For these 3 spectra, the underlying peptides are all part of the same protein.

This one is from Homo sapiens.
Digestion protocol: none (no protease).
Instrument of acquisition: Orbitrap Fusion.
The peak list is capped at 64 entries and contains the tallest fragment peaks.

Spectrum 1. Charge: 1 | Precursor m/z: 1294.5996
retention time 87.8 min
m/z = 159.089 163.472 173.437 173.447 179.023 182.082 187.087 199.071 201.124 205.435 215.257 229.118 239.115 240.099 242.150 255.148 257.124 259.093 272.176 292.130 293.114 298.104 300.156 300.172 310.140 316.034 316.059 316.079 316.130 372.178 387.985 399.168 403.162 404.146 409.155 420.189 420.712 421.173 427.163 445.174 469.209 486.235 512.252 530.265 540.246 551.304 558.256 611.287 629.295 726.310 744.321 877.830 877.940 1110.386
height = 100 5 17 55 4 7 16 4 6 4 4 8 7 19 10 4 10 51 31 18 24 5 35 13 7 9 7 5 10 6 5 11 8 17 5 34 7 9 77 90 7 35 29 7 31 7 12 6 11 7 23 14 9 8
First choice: EEWIADIQQY, high
Fragment annotation:
182.082 → y1
259.093 → b2
292.130 → y2-H2O
300.156 → int. IAD
310.140 → y2
420.189 → y3-H2O
445.174 → b3
486.235 → int. WIAD
530.265 → a4
558.256 → b4
611.287 → b5-H2O
629.295 → b5
726.310 → b6-H2O
744.321 → b6

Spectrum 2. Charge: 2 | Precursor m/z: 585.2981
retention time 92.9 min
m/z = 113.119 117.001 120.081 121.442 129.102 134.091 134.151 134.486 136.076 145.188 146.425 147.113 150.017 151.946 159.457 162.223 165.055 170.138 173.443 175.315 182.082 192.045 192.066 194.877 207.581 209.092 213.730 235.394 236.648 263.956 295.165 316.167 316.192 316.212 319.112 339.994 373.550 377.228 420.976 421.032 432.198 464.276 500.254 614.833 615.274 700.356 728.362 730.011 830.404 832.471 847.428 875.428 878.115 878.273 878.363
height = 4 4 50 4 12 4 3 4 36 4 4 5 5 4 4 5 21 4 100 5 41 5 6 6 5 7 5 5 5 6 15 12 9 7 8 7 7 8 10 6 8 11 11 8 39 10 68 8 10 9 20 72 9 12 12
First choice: KENGADIFLY, high
Fragment annotation:
120.081 → immonium F
136.076 → immonium Y
182.082 → y1
295.165 → y2
500.254 → b5
615.274 → b6
728.362 → b7
847.428 → a8
875.428 → b8

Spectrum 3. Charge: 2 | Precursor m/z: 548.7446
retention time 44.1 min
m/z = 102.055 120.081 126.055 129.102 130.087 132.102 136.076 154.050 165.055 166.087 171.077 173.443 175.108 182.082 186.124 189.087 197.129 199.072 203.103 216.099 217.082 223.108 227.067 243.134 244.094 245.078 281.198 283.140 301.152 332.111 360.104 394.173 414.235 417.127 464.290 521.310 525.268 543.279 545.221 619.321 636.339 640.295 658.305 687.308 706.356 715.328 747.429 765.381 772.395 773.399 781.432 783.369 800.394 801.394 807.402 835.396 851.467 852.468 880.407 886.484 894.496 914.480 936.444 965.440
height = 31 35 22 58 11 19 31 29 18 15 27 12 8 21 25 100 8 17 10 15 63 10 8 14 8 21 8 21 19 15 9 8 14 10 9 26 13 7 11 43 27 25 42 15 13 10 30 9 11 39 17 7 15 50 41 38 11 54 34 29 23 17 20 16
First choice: SEDEDGKLGF, high
Fragment annotation:
102.055 → immonium E
120.081 → immonium F
166.087 → y1
189.087 → a2
199.072 → b2-H2O
217.082 → b2
223.108 → y2
301.152 → int. DGK
332.111 → b3
360.104 → int. DED
414.235 → int. DGKL
417.127 → int. DEDG
464.290 → y4
521.310 → y5
636.339 → y6
765.381 → y7
880.407 → y8

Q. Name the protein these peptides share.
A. Dual E2 ubiquitin-conjugating enzyme/E3 ubiquitin-protein ligase BIRC6 (BIRC6, Q9NR09).